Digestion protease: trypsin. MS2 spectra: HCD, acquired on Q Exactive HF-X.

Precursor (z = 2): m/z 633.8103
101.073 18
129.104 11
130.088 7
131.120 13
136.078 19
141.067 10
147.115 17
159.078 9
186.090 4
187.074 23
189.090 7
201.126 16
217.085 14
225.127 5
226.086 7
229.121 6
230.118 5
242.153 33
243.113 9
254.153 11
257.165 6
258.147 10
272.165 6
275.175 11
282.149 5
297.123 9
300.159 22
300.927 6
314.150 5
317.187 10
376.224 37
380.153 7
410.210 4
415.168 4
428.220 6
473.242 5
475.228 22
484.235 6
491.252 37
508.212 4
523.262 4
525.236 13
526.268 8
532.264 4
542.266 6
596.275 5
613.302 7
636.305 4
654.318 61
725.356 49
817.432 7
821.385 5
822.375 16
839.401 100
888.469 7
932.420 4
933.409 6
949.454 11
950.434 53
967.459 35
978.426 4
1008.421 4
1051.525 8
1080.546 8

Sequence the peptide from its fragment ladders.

The 2+ precursor ion, m/z 633.8103, has neutral mass 1265.606 Da.

y ions: C-terminus first, starting mass water plus a proton (19.018):
y1 147.115: +128.097 = K
y2 275.175: +128.060 = Q
y3 376.224: +101.049 = T
y4 491.252: +115.028 = D
y5 654.318: +163.066 = Y
y6 725.356: +71.038 = A
y7 839.401: +114.045 = N
y8 967.459: +128.058 = Q
y9 1080.546: +113.087 = L/I
Last y -> MH+ (whole peptide): 186.07 = a gap that may be W, or A + D, or E + G (this step gives no order)

For the b series, read from the N-terminus and start from a proton (1.007):
b 187.074: +186.067 = a gap that may be W, or A + D, or E + G (this step gives no order)
b 300.159: +113.085 = L/I
b 428.220: +128.061 = Q
b 542.266: +114.046 = N
b 613.302: +71.036 = A

These steps get as far as <186.067>LQNAYDTQK, leaving the gaps open. L is written for L/I.

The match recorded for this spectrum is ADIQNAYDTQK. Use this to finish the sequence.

AD weighs 186.064, for the gap of 186.067.
Whole peptide: calculated 1265.589 Da, measured 1265.606.

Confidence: confident, 99%
Assigned peaks: 839.40 -> y7, 654.32 -> y5, 950.43 -> y8-NH3, 725.36 -> y6, 491.25 -> y4, 376.22 -> y3, 967.46 -> y8, 242.15 -> int(IQ), 187.07 -> b2, 475.23 -> y8-H2O 2+, 300.16 -> b3, 136.08 -> imm(Y), 101.07 -> imm(Q), 147.12 -> y1, 822.38 -> y7-NH3, 201.13 -> int(DI-CO), 525.24 -> b5-NH3, 275.18 -> y2, 129.10 -> y1-H2O, 949.45 -> y8-H2O, 258.15 -> y2-NH3, 159.08 -> a2, 243.11 -> int(QN), 1080.55 -> y9, 130.09 -> y1-NH3, 613.30 -> b6, 257.17 -> y2-H2O, 272.17 -> a3, 229.12 -> int(DI), 542.27 -> b5, 428.22 -> b4, 484.24 -> y8 2+, 596.28 -> b6-NH3, 230.12 -> int(TQ), 314.15 -> int(QNA), 821.39 -> y7-H2O, 282.15 -> b3-H2O, 473.24 -> y4-H2O, 532.26 -> y9-NH3 2+, 186.09 -> int(NA), 410.21 -> b4-H2O, 508.21 -> int(YDTQ), 636.31 -> y5-H2O
Likely also present: SEYAAEHGYIK, charge 2, m/z 634.31; its peaks: 217.09 -> b2, 380.15 -> b3, 817.43 -> y7, 888.47 -> y8, 1008.42 -> b9